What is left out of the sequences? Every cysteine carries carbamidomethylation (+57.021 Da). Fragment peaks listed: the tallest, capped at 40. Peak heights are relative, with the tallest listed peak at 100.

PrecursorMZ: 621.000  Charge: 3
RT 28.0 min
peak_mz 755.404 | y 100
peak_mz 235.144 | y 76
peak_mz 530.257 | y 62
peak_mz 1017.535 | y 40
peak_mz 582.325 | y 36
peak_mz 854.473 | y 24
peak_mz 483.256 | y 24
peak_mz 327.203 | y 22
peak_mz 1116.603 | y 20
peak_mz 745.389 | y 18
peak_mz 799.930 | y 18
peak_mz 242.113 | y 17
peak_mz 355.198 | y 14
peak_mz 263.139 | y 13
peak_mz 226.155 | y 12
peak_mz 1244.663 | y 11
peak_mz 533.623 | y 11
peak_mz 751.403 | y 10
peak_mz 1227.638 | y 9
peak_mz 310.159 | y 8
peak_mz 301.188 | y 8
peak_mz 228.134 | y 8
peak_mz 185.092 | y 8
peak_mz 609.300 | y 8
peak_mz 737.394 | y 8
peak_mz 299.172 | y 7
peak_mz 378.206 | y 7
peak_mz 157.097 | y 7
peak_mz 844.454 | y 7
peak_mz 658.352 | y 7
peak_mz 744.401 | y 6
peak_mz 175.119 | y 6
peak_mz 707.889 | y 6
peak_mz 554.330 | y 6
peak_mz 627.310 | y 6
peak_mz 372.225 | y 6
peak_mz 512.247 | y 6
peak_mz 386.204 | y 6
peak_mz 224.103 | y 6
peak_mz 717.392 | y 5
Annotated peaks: 530.26 (y5), 658.35 (y6), 755.40 (y7), 378.21 (y7 2+), 854.47 (y8), 1017.54 (y9), 1116.60 (y10), 1244.66 (y11), 707.89 (y13 2+), 751.40 (y14 2+), 799.93 (y15 2+), 533.62 (y15 3+), 263.14 (b2), 745.39 (b7), 844.45 (b8), 512.25 (y5-H2O), 737.39 (y7-H2O), 1227.64 (y11-NH3), 235.14 (a2), 717.39 (a7), 157.10 (int(PS-CO)), 185.09 (int(PS)), 224.10 (int(PSG-H2O)), 226.16 (int(PK)), 228.13 (int(QV)), 242.11 (int(PSG)), 299.17 (int(GIQ)), 355.20 (int(PSGI)), 386.20 (int(SGIQ)), 483.26 (int(PSGIQ)), 582.33 (int(PSGIQV)), 609.30 (int(PKPNGD))
Putative peptide: YVPSGIQVYVPKPNGDK, probability 0.99
Modified residues: none; Chemical formula: C86H133N21O25; Explained intensity: 90%; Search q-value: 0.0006; Measured neutral mass: 1859.978 Da; Order not shown by the fragments: Y1-V2, G5-I6, P13-K17

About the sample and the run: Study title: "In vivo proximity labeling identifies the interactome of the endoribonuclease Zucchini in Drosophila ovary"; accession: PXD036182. Taxonomy: Drosophila melanogaster. Conditions of this sample: material: ovary; genotype: transgenic Zucchini-TurboID; treatment: bait: Zucchini-TurboID; extract: streptavidin-enriched biotinylated peptides. Proteins were proteolysed with trypsin. Recorded with HCD fragmentation (instrument: Orbitrap Eclipse).